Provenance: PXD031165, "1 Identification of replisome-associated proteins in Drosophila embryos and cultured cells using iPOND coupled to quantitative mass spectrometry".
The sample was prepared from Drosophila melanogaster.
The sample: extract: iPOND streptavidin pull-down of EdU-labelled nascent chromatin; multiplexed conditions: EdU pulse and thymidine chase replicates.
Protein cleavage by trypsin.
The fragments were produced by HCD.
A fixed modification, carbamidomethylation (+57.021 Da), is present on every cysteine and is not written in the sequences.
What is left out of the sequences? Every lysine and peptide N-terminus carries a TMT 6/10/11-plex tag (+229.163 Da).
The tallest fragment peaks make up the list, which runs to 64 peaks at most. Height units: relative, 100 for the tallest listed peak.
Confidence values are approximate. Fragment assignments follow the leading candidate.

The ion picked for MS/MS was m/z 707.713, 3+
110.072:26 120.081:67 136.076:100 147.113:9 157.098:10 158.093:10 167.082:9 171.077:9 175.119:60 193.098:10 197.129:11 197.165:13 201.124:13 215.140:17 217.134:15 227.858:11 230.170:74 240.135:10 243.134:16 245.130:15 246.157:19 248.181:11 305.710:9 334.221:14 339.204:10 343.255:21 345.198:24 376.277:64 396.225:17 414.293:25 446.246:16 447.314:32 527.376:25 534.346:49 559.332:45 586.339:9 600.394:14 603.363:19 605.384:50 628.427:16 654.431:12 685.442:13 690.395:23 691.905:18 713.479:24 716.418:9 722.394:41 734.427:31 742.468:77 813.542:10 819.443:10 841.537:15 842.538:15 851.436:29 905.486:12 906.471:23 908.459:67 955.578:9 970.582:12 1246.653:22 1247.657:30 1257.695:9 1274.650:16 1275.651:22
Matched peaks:
742.47,b(6)
230.17,intact tag
120.08,F immonium
175.12,y(1)
414.29,b(2)
527.38,b(3)
690.40,y(6)
906.47,y(8)
343.26,b(1)
603.36,y(5)
246.16,y(2)
628.43,b(4)
842.54,b(7) isotope
841.54,b(7)
685.44,b(5)
970.58,b(8)
819.44,y(7)
158.09,y(1)-NH3
813.54,a(7)
586.34,y(5)-NH3
Proposed sequence: IALTGGVENMSQ[Deamidated]SPFIAR
Conf.: 0.95
Molecular formula: C90[13C]4H154N23[15N]O29S
Theoretical neutral mass: 2120.1139 Da
Intensity explained: 35%
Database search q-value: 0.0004
Taxon: Drosophila melanogaster
Order not fixed by the main ion series: N9-M10, P14-I16